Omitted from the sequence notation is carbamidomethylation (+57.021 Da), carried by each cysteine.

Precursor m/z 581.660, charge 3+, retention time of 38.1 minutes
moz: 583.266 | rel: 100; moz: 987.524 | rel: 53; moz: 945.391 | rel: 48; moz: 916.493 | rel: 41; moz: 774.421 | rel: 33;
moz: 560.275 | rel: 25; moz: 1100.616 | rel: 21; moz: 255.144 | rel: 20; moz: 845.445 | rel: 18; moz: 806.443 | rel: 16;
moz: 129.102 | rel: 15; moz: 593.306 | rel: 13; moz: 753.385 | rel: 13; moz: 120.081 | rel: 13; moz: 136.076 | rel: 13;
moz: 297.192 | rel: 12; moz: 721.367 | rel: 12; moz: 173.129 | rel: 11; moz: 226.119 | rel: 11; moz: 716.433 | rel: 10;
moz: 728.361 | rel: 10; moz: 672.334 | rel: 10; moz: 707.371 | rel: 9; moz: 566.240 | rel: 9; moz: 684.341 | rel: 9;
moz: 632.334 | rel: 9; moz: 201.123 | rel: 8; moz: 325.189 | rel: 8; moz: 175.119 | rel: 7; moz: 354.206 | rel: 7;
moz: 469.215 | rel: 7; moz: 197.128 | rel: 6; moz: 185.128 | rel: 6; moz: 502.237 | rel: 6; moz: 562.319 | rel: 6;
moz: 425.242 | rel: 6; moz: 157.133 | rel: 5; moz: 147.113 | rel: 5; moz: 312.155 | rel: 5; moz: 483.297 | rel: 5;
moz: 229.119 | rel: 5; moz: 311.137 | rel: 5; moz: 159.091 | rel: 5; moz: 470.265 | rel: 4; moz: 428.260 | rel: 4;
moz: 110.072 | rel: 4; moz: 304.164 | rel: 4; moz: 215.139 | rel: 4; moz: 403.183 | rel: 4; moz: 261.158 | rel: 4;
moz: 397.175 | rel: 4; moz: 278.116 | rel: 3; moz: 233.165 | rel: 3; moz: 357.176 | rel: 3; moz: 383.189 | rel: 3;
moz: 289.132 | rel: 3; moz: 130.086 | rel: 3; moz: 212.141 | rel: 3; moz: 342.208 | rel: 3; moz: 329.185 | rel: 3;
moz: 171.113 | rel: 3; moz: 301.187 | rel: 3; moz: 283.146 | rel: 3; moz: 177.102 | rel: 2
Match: LSTVEILAAAAAAKEER
Posterior probability: 99%
Other contenders: none found
PTMs: none
Formula: C75H131N21O26
Bond coverage: 9 of 16
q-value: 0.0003
Source protein: Small-subunit processome Utp12 domain-containing protein (PPAR00522_LOCUS7549, A0A7S0USY5)
Residues: 280-296
Neutral mass: 1741.958 Da
Stretches of unproven order: L1-S2, T3-I6, A13-E15
Fragment assignments:
173.129 a_2
175.119 y_1
201.123 b_2
304.164 y_2
329.185 AKE internal
632.334 y_5
774.421 y_7
806.443 y_16-H2O++
845.445 y_8
916.493 y_9
987.524 y_10
1100.616 y_11

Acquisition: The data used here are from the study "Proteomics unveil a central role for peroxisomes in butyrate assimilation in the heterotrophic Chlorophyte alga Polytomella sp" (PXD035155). The origin of the sample is Polytomella sp. SAG 198.80. Sample conditions: strain: SAG 198.80; material: cells; medium: HBP medium with butyrate (1 gC/L); time: exponential growth phase. Digestion: trypsin. Data acquired on Q Exactive HF.